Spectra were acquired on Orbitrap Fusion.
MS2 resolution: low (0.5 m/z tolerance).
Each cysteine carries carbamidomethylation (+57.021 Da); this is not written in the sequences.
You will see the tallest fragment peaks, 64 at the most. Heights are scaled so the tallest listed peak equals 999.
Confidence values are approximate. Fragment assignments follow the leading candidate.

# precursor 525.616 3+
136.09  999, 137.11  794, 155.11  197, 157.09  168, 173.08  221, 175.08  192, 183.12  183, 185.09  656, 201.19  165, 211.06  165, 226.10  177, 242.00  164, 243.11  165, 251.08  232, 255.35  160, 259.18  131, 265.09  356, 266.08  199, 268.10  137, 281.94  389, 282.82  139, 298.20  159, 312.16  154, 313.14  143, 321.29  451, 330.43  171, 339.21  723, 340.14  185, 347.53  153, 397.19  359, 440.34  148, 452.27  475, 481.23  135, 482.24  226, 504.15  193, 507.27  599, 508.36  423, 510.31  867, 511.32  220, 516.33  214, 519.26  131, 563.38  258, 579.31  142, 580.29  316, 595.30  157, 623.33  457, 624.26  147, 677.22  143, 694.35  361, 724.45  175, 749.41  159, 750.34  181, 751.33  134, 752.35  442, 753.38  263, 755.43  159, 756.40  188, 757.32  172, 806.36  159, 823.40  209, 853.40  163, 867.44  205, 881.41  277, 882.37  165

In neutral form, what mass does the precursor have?
It comes to 1573.826 Da, via (m/z − 1.00728) × 3.

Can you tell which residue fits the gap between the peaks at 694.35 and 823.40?
The interval measures 129.05 and matches glutamate (E), residue mass 129.04.

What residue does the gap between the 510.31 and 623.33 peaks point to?
A gap of 113.02 fits leucine or isoleucine (L/I), residue mass 113.08.

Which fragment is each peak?
185.09 is y(1); 251.08 is b(2)-17; 268.10 is b(2); 321.29 is y(2); 452.27 is y(3); 482.24 is a(4); 510.31 is b(4); 511.32 is b(4) iso1; 580.29 is y(4); 623.33 is b(5); 624.26 is b(5) iso1; 694.35 is y(5); 752.35 is b(6); 753.38 is b(6) iso1; 806.36 is y(6)-17; 823.40 is y(6); 881.41 is b(7); 882.37 is b(7) iso1

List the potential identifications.
- TR[Label:13C(6)15N(4)]LELEENQMK[Label:13C(6)15N(2)]R[Label:13C(6)15N(4)] (confidence 0.99)

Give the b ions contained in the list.
b2, b4, b5, b6 and b7.